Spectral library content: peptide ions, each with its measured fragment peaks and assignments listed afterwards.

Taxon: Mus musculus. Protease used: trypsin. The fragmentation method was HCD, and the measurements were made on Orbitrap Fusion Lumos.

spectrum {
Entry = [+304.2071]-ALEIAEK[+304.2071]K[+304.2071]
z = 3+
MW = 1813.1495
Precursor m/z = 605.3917
1505.929: 169
1503.927: 186
1501.914: 208
1500.911: 152
1499.910: 146
1498.912: 85
1497.907: 82
1494.890: 145
1493.887: 99
1487.906: 34
1429.885: 72
1428.876: 50
1281.795: 34
1207.727: 35
1083.703: 65 y_4
1012.666: 45 y_3
931.544: 67 b_6
927.581: 51
843.519: 50
829.523: 999
829.022: 570
828.018: 505
827.518: 303
820.512: 55
803.502: 64 b_5 13C
802.503: 62 b_5
793.503: 146
793.003: 133
792.502: 53
755.983: 66
755.480: 59
753.415: 44
731.463: 110 b_4
727.500: 37
720.465: 76 y_7++ 13C
719.960: 73 y_7++
693.412: 54
692.415: 38
682.930: 57 b_7++ 13C
682.426: 53 b_7++
663.922: 42 y_6++ 13C
663.421: 37 y_6++
618.380: 201 b_3
598.897: 63 y_5++
579.379: 137
542.356: 57 y_4++
506.836: 35 y_3++
506.326: 52
489.337: 104 b_2
474.529: 36
451.321: 397 y_1
442.316: 72 y_2++
442.275: 47
434.928: 38
388.288: 84
376.252: 189 b_1
348.257: 61 a_1
323.225: 187
305.215: 197 tag ion
232.177: 61
230.171: 336
178.266: 66
178.256: 120
136.076: 46
}
Confidence: 99%

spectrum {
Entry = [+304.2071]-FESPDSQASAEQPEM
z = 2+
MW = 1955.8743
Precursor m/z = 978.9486
1581.736: 73 b_12
1470.705: 51
1453.669: 111 b_11
1324.629: 92 b_10
1306.621: 69 b_10-H2O
1253.601: 118 b_9
1235.586: 102 b_9-H2O
1166.566: 218 b_8
1138.566: 44 a_8
1095.529: 330 b_7
1077.518: 96 b_7-H2O
1067.535: 94 a_7
984.493: 105
967.471: 250 b_6
949.457: 57 b_6-H2O
939.473: 54 a_6
880.438: 540 b_5
668.358: 971 b_3
667.354: 46
650.346: 98 b_3-H2O
640.364: 70 a_3
600.777: 43
583.787: 115
581.326: 462 b_2
574.782: 51
553.332: 47 a_2
539.260: 70
486.201: 215 y_4-H2O
484.239: 53
483.746: 55
475.233: 40
452.283: 292 b_1
431.717: 66
428.177: 77 internal-PDSQ
424.289: 73 a_1
410.168: 90
376.181: 40
376.154: 988 y_3
358.143: 76 y_3-H2O
355.161: 60 internal-EQP
338.135: 68
305.215: 69 tag ion
300.119: 79 internal-SPD
299.136: 37
288.119: 54 internal-SAE
282.108: 59 internal-SPD-H2O
279.101: 142 y_2
261.091: 475 y_2-H2O
258.109: 57 internal-EQ
240.098: 108 internal-EQ-H2O
230.170: 66
227.103: 999 internal-PE
216.098: 53 internal-SQ
213.087: 155 internal-PD
212.103: 48
209.092: 61 internal-PE-H2O
208.108: 84
201.087: 91 internal-AE
199.108: 604 internal-PE-CO
178.264: 125
167.081: 40
159.076: 50 internal-AS
150.058: 48 y_1
101.071: 53 Imm-Q
}
Confidence: 99%

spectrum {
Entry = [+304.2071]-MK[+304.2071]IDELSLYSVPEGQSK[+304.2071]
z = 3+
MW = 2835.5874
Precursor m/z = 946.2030
1735.940: 62
1732.937: 62
1217.634: 84
1096.662: 74 b_4
949.529: 999 y_6
931.517: 59 y_6-H2O
895.511: 98
886.503: 493
885.999: 209 b_10-H2O++
852.487: 199
851.994: 99 b_9++ 13C
851.491: 62 b_9++
837.995: 100
837.491: 67
788.520: 91
770.451: 257
769.960: 231 b_8++
761.457: 233 b_8-H2O++ 13C
760.955: 222 b_8-H2O++
756.464: 118
723.429: 207 y_4
713.919: 456 b_7++ 13C
713.418: 433 b_7++
704.916: 298
704.411: 172 b_7-H2O++
699.922: 103
698.414: 140
670.404: 234 b_6++ 13C
669.897: 207 b_6++
666.411: 64 y_3
661.458: 109
656.406: 116
655.903: 69
613.361: 228 b_5++
603.849: 95
580.363: 71
564.404: 86
549.337: 207 b_4++ 13C
548.838: 206 b_4++
538.354: 324 y_2
517.367: 126
491.823: 53
475.769: 121
475.268: 82 y_6++
451.320: 470 y_1
436.255: 67 b_1
418.296: 56
412.182: 79 internal-PEGQ
404.283: 75
388.289: 78
348.257: 138
323.225: 102
305.215: 210 tag ion
245.095: 53
232.176: 74
230.170: 264
227.103: 80 internal-PE
199.107: 57 internal-PE-CO
183.149: 56
178.262: 704
175.119: 59
158.964: 97
136.076: 98 Imm-Y
110.071: 130
}
Confidence: 99%

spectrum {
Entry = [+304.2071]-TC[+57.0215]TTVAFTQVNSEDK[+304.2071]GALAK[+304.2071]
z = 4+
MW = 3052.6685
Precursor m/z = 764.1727
1583.892: 60
1484.826: 100
1483.822: 59
1186.610: 80 b_8
1168.603: 58 b_8-H2O
1085.562: 247 b_7
1058.593: 66 y_14++
1006.512: 72
985.065: 126 y_13++
938.495: 999 b_6
934.543: 117 y_12++
926.031: 109 y_12-NH3++
878.457: 80
870.512: 333 y_11++
867.458: 659 b_5
849.446: 143 b_5-H2O
839.463: 97 a_5
820.978: 591 y_10++
812.467: 124 y_10-NH3++
811.969: 60 y_10-H2O++
768.389: 681 b_4
750.378: 521 b_4-H2O
746.402: 65
736.419: 65
724.361: 60
720.440: 163 y_8++
707.372: 62
706.480: 96 y_4
677.380: 91 internal-EDK[+304.2071]
667.341: 169 b_3
655.919: 159 y_7++
649.332: 95 b_3-H2O
648.832: 57
635.442: 398 y_3
598.405: 222 y_6++
593.810: 142
593.317: 71
584.805: 68
566.293: 129 b_2
543.285: 63
522.358: 702 y_2
469.751: 378
451.320: 526 y_1
434.232: 278
425.227: 698
406.262: 119 b_1
388.288: 174
384.698: 115
377.182: 67 internal-FTQ
375.693: 533
366.687: 460
359.172: 76 internal-FTQ-H2O
320.160: 63 internal-AFT
305.214: 155 tag ion
302.150: 133 internal-AFT-H2O
279.664: 58
249.124: 87 internal-FT
231.113: 87 internal-FT-H2O
230.170: 214
230.114: 178 internal-TQ
219.113: 54 internal-AF
191.118: 57 internal-AF-CO
178.259: 74
120.081: 436 Imm-F
}
Confidence: 99%

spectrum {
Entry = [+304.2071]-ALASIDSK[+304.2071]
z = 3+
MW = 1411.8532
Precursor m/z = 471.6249
875.516: 31 b_6
853.498: 12 y_5
766.466: 29 y_4
760.491: 20 b_5
748.453: 17 y_4-H2O
742.480: 22 b_5-H2O
732.498: 15 a_5
653.380: 814 y_3
652.377: 28
647.406: 999 b_4
646.404: 37
635.369: 270 y_3-H2O
629.395: 843 b_4-H2O
628.394: 27
619.411: 127 a_4
617.402: 14
560.373: 933 b_3
559.371: 35
548.337: 27
538.353: 720 y_2
537.352: 32
532.379: 64 a_3
520.342: 36 y_2-H2O
489.336: 818 b_2
488.330: 28
461.341: 77 a_2
451.320: 581 y_1
450.319: 22
440.281: 27
388.288: 52
381.212: 15
376.252: 666 b_1
376.231: 11
375.248: 24
357.746: 75
348.257: 89 a_1
324.206: 22
323.715: 23
318.188: 29 y_3-H2O++
316.151: 65 internal-SID
315.201: 72
305.215: 152 tag ion
301.204: 10
295.186: 23
280.690: 14
274.673: 24
269.680: 60 y_2++
260.674: 20 y_2-H2O++
254.150: 27
232.177: 35
230.170: 127
229.119: 90 internal-ID
226.154: 17
203.066: 46 internal-DS
201.124: 115 internal-SI
194.648: 26
183.113: 24 internal-SI-H2O
178.260: 32
175.071: 84 internal-DS-CO
173.129: 277 internal-SI-CO
159.077: 21 internal-AS
157.061: 15
155.118: 24
141.066: 43 internal-AS-H2O
}
Confidence: 99%